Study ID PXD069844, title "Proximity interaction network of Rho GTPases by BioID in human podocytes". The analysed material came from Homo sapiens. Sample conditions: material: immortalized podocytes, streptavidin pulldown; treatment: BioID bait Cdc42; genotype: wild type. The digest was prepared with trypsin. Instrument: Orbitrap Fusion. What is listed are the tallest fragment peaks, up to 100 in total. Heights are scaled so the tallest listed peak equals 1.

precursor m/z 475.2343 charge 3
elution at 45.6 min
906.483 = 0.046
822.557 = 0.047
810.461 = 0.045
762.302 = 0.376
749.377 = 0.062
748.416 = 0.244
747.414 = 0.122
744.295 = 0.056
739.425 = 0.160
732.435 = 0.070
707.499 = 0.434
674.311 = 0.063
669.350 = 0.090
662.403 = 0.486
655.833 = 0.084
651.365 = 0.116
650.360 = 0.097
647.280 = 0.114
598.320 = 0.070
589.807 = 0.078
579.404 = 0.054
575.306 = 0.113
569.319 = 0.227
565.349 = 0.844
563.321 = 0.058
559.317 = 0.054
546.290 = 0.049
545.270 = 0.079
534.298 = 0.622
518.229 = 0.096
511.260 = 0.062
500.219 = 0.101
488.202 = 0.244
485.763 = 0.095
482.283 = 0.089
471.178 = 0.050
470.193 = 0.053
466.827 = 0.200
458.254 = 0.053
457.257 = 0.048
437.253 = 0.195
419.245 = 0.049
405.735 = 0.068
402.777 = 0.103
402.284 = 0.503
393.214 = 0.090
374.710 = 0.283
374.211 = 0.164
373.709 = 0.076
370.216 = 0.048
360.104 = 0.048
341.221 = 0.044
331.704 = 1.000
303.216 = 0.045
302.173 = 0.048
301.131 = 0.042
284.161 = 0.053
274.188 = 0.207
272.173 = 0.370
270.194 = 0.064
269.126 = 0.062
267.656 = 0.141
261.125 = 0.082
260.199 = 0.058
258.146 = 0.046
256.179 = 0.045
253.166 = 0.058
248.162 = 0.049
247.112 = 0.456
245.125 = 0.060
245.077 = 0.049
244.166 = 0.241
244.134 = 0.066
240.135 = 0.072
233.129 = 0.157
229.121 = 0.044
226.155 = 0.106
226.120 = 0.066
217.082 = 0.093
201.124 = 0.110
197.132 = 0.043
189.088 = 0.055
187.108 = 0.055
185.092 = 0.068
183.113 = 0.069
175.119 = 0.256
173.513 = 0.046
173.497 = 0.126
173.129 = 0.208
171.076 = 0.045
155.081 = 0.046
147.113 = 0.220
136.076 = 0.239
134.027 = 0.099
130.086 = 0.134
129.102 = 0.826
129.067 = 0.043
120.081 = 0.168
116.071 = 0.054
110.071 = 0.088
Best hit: C[Carboxymethyl]LKDEDPYVRK (almost certain)
Modified residues: carboxymethylation on C1
Molecular formula: C61H98N16O21S
Calculated mass: 1422.6813 Da
Intensity explained: 42%
Cleavages seen: 9 of 10
Neutral mass: 1422.681 Da
Peak identities: y1 147.113 | y2 303.216 | y3 402.284 | y4 565.349 | y5 662.403 | y5^2+ 331.704 | y7 906.483 | y8^2+ 511.260 | y9^2+ 575.306 | b4 518.229 | b5 647.280 | b6 762.302 | y1-H2O 129.102 | y1-NH3 130.086 | b4-H2O 500.219 | b6-H2O 744.295 | a1 134.027 | a2 247.112 | int. DED 360.104 | int. YVR 419.245 | int. KDED 488.202 | Y immonium 136.076